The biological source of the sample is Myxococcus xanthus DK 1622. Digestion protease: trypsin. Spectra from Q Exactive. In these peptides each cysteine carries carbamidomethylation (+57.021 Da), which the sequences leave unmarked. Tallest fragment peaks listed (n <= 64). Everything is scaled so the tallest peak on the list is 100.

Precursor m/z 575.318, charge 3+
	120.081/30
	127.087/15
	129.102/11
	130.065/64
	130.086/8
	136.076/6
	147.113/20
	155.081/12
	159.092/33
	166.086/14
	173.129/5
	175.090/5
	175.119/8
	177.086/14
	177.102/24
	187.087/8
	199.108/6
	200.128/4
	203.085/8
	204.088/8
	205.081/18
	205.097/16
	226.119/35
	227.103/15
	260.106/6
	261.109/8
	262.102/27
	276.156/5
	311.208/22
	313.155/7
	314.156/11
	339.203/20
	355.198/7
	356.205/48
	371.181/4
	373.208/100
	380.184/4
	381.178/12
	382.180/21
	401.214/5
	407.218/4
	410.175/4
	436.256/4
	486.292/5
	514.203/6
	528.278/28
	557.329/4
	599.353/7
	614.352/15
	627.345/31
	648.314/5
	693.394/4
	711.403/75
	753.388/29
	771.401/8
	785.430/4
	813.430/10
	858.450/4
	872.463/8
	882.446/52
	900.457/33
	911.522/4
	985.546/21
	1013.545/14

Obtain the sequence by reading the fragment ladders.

Taking the precursor at m/z 575.318 with its charge of 3+, we get a neutral mass of 1722.932 Da.

For the y series, read from the C-terminus and start from water plus a proton (19.018):
y1 147.113: +128.095 = K
y2 276.156: +129.043 = E
y3 373.208: +97.052 = P
y4 486.292: +113.084 = L/I
y5 557.329: +71.037 = A
y6 614.352: +57.023 = G
y7 711.403: +97.051 = P
y9 911.522: +200.119 = a gap (could be L/I + S, or T + V, in either order)
Gap from the last y ion to MH+: 812.42 = a stretch of undetermined residues

b series (read from the N-terminus; start 1.007, a proton):
b 528.278: +527.271 = a stretch of undetermined residues
b 627.345: +99.067 = V
b 813.430: +186.085 = W
b 900.457: +87.027 = S
b 1013.545: +113.088 = L/I

These steps get as far as [527.271]VWSLPGALPEK, leaving the gaps open. Mass does not tell L from I, so L stands for either.

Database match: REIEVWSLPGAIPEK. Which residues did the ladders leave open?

527.271: REIE, 527.270 by calculation
Whole peptide: calculated 1722.930 Da, measured 1722.932.

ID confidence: 99%
Annotation: 127.087 int(PG-CO) | 129.102 y1-H2O | 130.086 y1-NH3 | 147.113 y1 | 155.081 int(PG) | 159.092 imm W | 199.108 int(PE-CO) | 226.119 int(PGA) | 227.103 int(PE) | 276.156 y2 | 339.203 int(LPGA) | 355.198 y3-H2O | 356.205 y7 2+ | 373.208 y3 | 407.218 b6 2+ | 436.256 int(PGAIP) | 486.292 y4 | 528.278 b4 | 557.329 y5 | 599.353 a5 | 614.352 y6 | 627.345 b5 | 693.394 y7-H2O | 711.403 y7 | 785.430 a6 | 813.430 b6 | 872.463 a7 | 882.446 b7-H2O | 900.457 b7 | 911.522 y9 | 985.546 a8 | 1013.545 b8